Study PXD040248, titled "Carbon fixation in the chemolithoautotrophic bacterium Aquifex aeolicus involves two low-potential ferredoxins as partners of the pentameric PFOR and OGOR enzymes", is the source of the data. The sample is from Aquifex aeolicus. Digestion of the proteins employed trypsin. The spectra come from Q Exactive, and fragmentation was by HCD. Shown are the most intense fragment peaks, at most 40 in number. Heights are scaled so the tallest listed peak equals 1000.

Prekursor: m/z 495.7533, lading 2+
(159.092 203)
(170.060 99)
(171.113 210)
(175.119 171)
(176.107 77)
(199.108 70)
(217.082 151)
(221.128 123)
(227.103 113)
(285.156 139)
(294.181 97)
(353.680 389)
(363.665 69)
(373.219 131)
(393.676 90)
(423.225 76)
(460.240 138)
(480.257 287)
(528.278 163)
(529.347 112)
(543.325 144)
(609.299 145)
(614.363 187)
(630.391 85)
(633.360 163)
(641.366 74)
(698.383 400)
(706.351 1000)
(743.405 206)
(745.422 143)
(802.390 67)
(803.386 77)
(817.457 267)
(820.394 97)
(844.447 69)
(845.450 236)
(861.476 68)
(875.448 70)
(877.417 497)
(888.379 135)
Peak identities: {"y1+": 175.119, "y4+": 480.257, "y5+": 609.299, "y6+": 706.351, "y6++": 353.680, "y7+": 820.394, "y8+": 877.417, "b2+": 171.113, "b3+": 285.156, "y7-H2O+": 802.390, "int. PE-CO": 199.108, "int. ES": 217.082, "int. PE": 227.103}
Peptide matches:
1) IGNPESAFR (firm)
Monoisotopic mass: 989.4930 Da
Intensity explained: 47%
From protein: Phosphoenolpyruvate synthase (ppsA, O67899)
Location: 502-510
Species: Aquifex aeolicus
Peptide ends: one end was not made by the enzyme
Residues whose order the peaks leave open: S6-F8